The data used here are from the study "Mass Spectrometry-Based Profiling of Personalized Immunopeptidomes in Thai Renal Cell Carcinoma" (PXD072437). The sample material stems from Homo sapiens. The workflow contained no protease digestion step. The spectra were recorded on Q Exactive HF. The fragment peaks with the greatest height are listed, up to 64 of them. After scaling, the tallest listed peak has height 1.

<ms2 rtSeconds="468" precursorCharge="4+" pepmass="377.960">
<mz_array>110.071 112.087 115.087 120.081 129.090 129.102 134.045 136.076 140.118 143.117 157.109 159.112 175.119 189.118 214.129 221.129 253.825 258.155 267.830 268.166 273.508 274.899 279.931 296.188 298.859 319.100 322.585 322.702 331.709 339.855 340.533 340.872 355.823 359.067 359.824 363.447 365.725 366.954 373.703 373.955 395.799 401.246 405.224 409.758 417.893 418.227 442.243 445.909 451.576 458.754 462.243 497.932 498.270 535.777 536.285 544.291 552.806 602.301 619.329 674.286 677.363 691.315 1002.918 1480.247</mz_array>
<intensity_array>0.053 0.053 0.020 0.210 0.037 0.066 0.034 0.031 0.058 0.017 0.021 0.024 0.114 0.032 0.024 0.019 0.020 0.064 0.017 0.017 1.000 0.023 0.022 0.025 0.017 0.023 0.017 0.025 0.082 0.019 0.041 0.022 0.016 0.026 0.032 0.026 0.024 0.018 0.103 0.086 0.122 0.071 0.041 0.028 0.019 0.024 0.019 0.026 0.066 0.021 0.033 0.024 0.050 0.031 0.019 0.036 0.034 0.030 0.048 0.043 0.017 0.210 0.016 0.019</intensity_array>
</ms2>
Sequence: RTFGNDARFIRR, very high
Formula: C65H105N25O17 | Matched intensity: 64% | Backbone bonds with an ion: 7 of 11 | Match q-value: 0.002 | Taxon: Homo sapiens | Order not fixed by the main ion series: N5-D6, A7-R8, F9-R11
Ion assignments: immonium R-NH3 (112.087), immonium F (120.081), y1-H2O (157.109), y1 (175.119), b2 (258.155), y6^3+ (273.508), y4^2+ (296.188), y5-NH3^2+ (365.725), precursor-NH3^4+ (373.703), precursor-NH3^4+ iso1 (373.955), y6-NH3^2+ (401.246), b3 (405.224), y6^2+ (409.758), y10^3+ (417.893), y10^3+ iso1 (418.227), y11^3+ (451.576), y7-NH3^2+ (458.754), b4 (462.243), y9-NH3^2+ (544.291), y9^2+ (552.806), b6-NH3 (674.286), b6 (691.315)